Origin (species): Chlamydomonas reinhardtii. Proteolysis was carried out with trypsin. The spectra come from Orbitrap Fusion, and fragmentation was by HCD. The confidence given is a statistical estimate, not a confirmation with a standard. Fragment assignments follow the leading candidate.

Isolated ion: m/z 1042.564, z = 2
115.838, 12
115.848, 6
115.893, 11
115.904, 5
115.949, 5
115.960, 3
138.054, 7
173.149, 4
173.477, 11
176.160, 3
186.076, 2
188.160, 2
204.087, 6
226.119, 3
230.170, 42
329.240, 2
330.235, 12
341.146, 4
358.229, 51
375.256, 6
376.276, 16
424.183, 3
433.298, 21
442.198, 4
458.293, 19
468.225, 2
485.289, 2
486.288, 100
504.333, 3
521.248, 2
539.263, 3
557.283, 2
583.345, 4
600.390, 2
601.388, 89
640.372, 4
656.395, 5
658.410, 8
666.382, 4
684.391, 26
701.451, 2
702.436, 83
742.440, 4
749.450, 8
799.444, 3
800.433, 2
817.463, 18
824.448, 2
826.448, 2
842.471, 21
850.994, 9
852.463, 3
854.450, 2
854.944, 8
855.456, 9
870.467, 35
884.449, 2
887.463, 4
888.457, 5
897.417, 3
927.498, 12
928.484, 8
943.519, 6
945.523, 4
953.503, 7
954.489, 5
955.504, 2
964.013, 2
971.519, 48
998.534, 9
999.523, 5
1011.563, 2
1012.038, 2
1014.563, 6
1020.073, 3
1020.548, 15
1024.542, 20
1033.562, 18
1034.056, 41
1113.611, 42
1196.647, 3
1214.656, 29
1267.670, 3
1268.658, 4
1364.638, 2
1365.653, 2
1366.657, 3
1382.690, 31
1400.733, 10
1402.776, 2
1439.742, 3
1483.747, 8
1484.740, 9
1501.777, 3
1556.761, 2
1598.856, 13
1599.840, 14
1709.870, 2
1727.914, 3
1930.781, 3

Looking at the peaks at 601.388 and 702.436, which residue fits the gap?
The interval measures 101.048 and matches threonine (T), residue mass 101.048.

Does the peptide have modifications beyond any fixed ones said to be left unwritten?
Yes. To report: a TMT 6/10/11-plex tag on the N-terminus and a TMT 6/10/11-plex tag on K15.

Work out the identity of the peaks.
y1	376.276
y2	433.298
y3	504.333
y4	601.388
y5	702.436
y6	817.463
y7	945.523
y9	1113.611
y10	1214.656
y11	1400.733
y12	1501.777
y13	1598.856
b1	358.229
b2	486.288
b3	583.345
b4	684.391
b5	870.467
b6	971.519
b9	1267.670
b10	1382.690
b11	1483.747
y6-H2O	799.444
y6-NH3	800.433
y7-NH3	928.484
y10-H2O	1196.647
y14-NH3	1709.870
y14-H2O^2+	854.944
b4-H2O	666.382
b5-H2O	852.463
b6-H2O	953.503
b6-NH3	954.489
b7-H2O	1024.542
b10-NH3	1365.653
a1	330.235
a2	458.293
a4	656.395
a5	842.471
a6	943.519
parent-H2O^2+	1033.562
parent-NH3^2+	1034.056
internal QP	226.119
internal PQD	341.146
intact tag	230.170
b10-NH3 M+1	1366.657
b11 M+1	1484.740

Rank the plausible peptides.
* (+229.16)-QQPTWTAPQDTPAGK(+229.16), 98%

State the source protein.
Pherophorin domain-containing protein (CHLRE_12g549000v5, A8IYF5), residues 103 to 117; it is shared, with other genes numbering 1.

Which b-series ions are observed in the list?
b1, b2, b3, b4, b5, b6, b9, b10 and b11.

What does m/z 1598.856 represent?
At m/z 1598.856 the ion is y13, which denotes the last 13 residues (PTWTAPQDTPAGK), charge 1+.